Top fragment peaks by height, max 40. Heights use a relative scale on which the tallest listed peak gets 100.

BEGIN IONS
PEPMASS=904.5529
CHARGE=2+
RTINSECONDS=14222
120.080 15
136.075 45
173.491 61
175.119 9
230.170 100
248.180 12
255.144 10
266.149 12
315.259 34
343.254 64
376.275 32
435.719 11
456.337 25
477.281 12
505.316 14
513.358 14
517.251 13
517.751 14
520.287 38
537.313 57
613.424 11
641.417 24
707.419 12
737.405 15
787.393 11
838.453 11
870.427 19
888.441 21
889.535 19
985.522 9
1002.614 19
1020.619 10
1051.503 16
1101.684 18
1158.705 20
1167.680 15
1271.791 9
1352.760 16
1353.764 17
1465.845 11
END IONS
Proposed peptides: {"(tmt)-LLGQFTLVGIPPAPR": "99%"}
Formula: C83[13C]4H143N20[15N]O20
Precursor error: -0.6 ppm
Backbone bonds with an ion: 11 of 14
Order not fixed by the main ion series: P11-P14
What each peak is: y1 (175.119); y5 (537.313); y7 (707.419); y10 (1020.619); y11 (1167.680); y13 (1352.760); y14 (1465.845); b1 (343.254); b2 (456.337); b3 (513.358); b4 (641.417); b6 (889.535); b7 (1002.614); b8 (1101.684); b9 (1158.705); b10 (1271.791); y2-NH3 (255.144); y5-NH3 (520.287); a1 (315.259); a4 (613.424); internal PPA (266.149); immonium F (120.080); tag ion (230.170); y13 13C (1353.764)
Further peaks fit a co-eluting peptide: (tmt)-WGDAGATYVVESTGVFTTMEK(tmt) (3+), giving y1 (376.275); y2 (505.316); y4 (737.405); b6 (787.393); y5 (838.453); b7 (888.441); y6 (985.522); b8 (1051.503)

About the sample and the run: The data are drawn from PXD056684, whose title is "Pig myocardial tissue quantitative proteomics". The analysed material came from Sus scrofa domesticus. The sample was digested using trypsin. Peptides were fragmented with HCD and the spectra were recorded on Orbitrap Fusion.